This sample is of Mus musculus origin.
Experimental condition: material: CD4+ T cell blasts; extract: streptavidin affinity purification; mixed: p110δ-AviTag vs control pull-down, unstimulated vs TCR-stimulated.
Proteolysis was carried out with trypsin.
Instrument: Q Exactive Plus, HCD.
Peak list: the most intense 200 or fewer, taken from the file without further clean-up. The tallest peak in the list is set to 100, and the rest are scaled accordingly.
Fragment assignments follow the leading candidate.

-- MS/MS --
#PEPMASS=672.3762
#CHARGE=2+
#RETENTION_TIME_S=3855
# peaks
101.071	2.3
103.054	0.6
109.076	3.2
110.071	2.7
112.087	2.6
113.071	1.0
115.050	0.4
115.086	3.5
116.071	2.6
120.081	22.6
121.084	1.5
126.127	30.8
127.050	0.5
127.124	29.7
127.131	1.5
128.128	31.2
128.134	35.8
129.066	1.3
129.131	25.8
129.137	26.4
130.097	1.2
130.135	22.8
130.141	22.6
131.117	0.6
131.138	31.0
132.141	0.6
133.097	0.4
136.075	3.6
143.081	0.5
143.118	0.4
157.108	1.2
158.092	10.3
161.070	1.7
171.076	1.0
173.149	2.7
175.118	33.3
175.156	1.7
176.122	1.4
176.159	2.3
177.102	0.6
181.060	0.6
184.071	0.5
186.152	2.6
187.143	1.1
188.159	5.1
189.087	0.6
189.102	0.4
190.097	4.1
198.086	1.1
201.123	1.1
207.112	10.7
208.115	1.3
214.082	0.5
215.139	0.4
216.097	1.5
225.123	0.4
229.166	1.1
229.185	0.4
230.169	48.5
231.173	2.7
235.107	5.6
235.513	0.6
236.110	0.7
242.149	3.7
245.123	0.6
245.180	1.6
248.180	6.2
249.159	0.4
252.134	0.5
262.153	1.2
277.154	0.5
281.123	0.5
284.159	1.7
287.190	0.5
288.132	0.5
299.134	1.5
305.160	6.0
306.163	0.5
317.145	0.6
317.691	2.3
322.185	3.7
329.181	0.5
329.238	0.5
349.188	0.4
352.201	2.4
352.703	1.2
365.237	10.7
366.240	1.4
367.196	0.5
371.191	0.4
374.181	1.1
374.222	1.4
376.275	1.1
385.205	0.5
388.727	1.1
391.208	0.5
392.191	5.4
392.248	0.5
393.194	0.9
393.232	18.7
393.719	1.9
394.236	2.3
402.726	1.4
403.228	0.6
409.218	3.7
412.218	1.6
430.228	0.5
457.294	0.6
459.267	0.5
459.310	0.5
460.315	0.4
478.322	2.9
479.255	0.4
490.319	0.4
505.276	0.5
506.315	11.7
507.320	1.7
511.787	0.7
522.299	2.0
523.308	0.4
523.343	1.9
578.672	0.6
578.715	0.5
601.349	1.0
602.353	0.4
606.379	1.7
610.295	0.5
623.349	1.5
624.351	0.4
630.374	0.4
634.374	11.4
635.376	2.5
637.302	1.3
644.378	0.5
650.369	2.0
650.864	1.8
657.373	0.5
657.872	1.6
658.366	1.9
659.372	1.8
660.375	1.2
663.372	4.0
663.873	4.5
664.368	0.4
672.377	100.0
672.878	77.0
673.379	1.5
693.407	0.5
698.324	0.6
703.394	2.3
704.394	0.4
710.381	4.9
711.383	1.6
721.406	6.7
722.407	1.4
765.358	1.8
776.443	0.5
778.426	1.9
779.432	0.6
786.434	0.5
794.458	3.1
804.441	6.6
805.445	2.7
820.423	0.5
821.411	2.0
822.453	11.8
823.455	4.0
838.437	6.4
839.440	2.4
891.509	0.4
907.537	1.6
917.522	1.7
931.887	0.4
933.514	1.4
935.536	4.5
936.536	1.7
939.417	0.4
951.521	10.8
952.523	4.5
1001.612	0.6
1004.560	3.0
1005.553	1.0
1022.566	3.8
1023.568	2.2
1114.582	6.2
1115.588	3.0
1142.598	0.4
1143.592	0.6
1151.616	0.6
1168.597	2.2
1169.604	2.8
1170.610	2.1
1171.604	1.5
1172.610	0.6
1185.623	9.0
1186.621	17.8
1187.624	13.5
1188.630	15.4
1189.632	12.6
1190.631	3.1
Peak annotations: 101.071 -> immonium Q | 112.087 -> immonium R-NH3 | 120.081 -> immonium F | 121.084 -> immonium F isotope | 126.127 -> tag reporter | 127.124 -> tag reporter | 127.131 -> tag reporter | 128.128 -> tag reporter | 128.134 -> tag reporter | 129.131 -> tag reporter | 129.137 -> tag reporter | 130.135 -> tag reporter | 130.141 -> tag reporter | 131.138 -> tag reporter | 132.141 -> tag reporter isotope | 136.075 -> immonium Y | 157.108 -> y1-H2O | 158.092 -> y1-NH3 | 171.076 -> int. ST-H2O | 175.118 -> y1 | 176.122 -> y1 isotope | 187.143 -> int. TI-CO | 189.087 -> int. ST | 198.086 -> int. QS-H2O | 201.123 -> int. IS | 207.112 -> int. SF-CO | 208.115 -> int. SF-CO isotope | 215.139 -> int. TI | 216.097 -> int. QS | 230.169 -> whole tag | 231.173 -> whole tag isotope | 235.107 -> int. SF | 236.110 -> int. SF isotope | 242.149 -> int. LQ | 299.134 -> int. QST-H2O | 305.160 -> y2-NH3 | 306.163 -> y2-NH3 isotope | 317.145 -> int. QST | 322.185 -> y2 | 329.181 -> int. LQS | 365.237 -> a1 | 366.240 -> a1 isotope | 391.208 -> y3-H2O | 392.191 -> y3-NH3 | 393.194 -> y3-NH3 isotope | 393.232 -> b1 | 394.236 -> b1 isotope | 409.218 -> y3 | 430.228 -> int. LQST | 478.322 -> a2 | 505.276 -> y4-NH3 | 506.315 -> b2 | 507.320 -> b2 isotope | 522.299 -> y4 | 523.308 -> y4 isotope | 606.379 -> a3 | 623.349 -> y5 | 624.351 -> y5 isotope | 634.374 -> b3 | 635.376 -> b3 isotope | 663.372 -> precursor-H2O^2 | 663.873 -> precursor-H2O^2 isotope | 664.368 -> precursor-H2O^2 2nd isotope | 672.377 -> precursor^2 | 672.878 -> precursor^2 isotope | 673.379 -> precursor^2 2nd isotope | 693.407 -> a4 | 703.394 -> b4-H2O | 704.394 -> b4-H2O isotope | 710.381 -> y6 | 711.383 -> y6 isotope | 721.406 -> b4 | 722.407 -> b4 isotope | 794.458 -> a5 | 804.441 -> b5-H2O | 805.445 -> b5-H2O isotope | 820.423 -> y7-H2O | 821.411 -> y7-NH3 | 822.453 -> b5 | 823.455 -> b5 isotope | 838.437 -> y7 | 839.440 -> y7 isotope | 907.537 -> a6 | 917.522 -> b6-H2O | 933.514 -> y8-H2O | 935.536 -> b6 | 936.536 -> b6 isotope | 951.521 -> y8 | 952.523 -> y8 isotope | 1004.560 -> b7-H2O | 1022.566 -> b7 | 1023.568 -> b7 isotope | 1151.616 -> b8-H2O
Peptide: [TMT6plex]-YLQSTISFR, probability 99%
Formula: C59[13C]4H99N14[15N]O17
Calculated mass: 1342.7448 Da
Precursor error: -5.2 ppm
Bond coverage: 8 of 8
Protein match: DNA topoisomerase 3-beta-1 (Top3b, Q9Z321)
Residues: 426-434
Protein's organism: Mus musculus
Order not shown by the fragments: none